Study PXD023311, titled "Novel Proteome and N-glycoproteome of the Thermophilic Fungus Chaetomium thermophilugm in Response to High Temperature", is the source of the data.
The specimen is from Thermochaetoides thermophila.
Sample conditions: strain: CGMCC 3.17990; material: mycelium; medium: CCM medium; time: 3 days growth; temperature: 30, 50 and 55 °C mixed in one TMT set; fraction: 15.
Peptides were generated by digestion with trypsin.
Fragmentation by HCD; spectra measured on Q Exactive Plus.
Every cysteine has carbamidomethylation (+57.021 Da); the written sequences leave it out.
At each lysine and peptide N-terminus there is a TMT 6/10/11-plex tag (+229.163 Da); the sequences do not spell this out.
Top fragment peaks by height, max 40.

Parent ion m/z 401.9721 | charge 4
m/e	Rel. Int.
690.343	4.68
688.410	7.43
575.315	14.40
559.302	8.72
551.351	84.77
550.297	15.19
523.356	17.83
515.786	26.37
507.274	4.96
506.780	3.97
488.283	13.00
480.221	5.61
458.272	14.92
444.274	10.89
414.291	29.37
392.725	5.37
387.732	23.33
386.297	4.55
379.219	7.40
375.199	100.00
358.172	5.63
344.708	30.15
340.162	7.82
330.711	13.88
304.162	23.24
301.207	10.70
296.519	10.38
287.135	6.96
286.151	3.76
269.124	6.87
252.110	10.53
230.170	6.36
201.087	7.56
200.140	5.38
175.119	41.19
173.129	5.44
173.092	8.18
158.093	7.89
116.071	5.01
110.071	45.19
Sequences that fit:
1) ALHHNIDSLAER (99%)
Molecular formula: C66[13C]4H114N21[15N]O21; Explained intensity: 85%; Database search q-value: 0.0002; Protein match: V-SNARE coiled-coil homology domain-containing protein (CTHT_0014800, G0S1U0); Species: Chaetomium thermophilum
Assignments:
mz,ion
375.199,y3
551.351,b3
110.071,imm(H)
175.119,y1
344.708,b4++
414.291,b2
515.786,b7++
304.162,y2
523.356,a3
550.297,b8-H2O++
458.272,b6++
575.315,y5
488.283,y4
301.207,b1
252.110,int(HN)
559.302,b8++
173.092,int(AE-CO)
158.093,y1-NH3
201.087,int(AE)
688.410,b4
287.135,y2-NH3
230.170,cleaved tag
358.172,y3-NH3
480.221,int(HNID)
392.725,b5-H2O++
507.274,b7-NH3++
690.343,y6
386.297,a2
506.780,b7-H2O++
286.151,y2-H2O